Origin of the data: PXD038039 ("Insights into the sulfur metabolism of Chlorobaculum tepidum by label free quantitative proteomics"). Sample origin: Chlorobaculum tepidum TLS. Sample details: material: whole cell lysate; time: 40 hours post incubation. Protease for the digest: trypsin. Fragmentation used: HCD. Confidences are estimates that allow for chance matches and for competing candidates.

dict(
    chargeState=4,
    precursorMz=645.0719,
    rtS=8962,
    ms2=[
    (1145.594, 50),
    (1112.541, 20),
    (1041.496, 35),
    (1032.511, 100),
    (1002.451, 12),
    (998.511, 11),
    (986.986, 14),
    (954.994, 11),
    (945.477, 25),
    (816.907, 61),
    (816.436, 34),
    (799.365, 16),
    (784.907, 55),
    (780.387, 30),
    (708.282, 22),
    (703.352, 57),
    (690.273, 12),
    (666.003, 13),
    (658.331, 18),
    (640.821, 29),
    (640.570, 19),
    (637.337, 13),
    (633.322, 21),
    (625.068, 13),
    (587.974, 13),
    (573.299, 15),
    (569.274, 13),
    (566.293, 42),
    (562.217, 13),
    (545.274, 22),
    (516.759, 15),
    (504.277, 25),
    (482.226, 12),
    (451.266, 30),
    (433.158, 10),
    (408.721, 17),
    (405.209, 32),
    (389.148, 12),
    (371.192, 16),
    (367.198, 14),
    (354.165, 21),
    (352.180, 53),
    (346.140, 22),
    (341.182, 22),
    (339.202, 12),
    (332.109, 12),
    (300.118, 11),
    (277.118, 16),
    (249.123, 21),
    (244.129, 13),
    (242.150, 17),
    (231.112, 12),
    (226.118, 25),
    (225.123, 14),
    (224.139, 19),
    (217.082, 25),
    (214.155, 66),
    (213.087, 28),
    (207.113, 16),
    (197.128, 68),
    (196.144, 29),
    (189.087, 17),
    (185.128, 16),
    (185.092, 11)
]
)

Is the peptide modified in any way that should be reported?
Yes. Present: oxidation on M12.

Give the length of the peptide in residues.
It has 22 residues.

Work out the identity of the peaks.
ion	m/z
y(8)	1032.511
a(2)	214.155
b(15)++	816.907
y(5)	703.352
y(5)++	352.180
y(9)	1145.594
y(4)	566.293
y(6)	816.436
y(3)	451.266
parent-NH3++++	640.821
internal PD	213.087
internal SE	217.082
internal PDK	341.182
internal EF-CO	249.123
b(3)-NH3	354.165
parent-H2O++++	640.570
b(2)-H2O	224.139
y(17)+++	658.331
internal SE-CO	189.087
y(6)++	408.721
b(2)	242.150
internal EF	277.118
b(3)	371.192
b(7)-H2O	799.365
y(9)++	573.299
y(8)++	516.759
y(17)++	986.986
b(2)-NH3	225.123
internal DK	244.129
internal PGSM(ox)	389.148
y(17)-CH4SO++	954.994
internal SP	185.092
internal SPD	300.118

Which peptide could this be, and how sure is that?
QIEFSPDKPGSM(ox)VISEIHDLYR
Probability correct: 0.99

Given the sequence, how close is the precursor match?
The calculated m/z is 645.0718, so the error is +0.2 ppm.

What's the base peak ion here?
That peak, m/z 1032.511, is y(8): the last 8 residues (SEIHDLYR), charge 1+.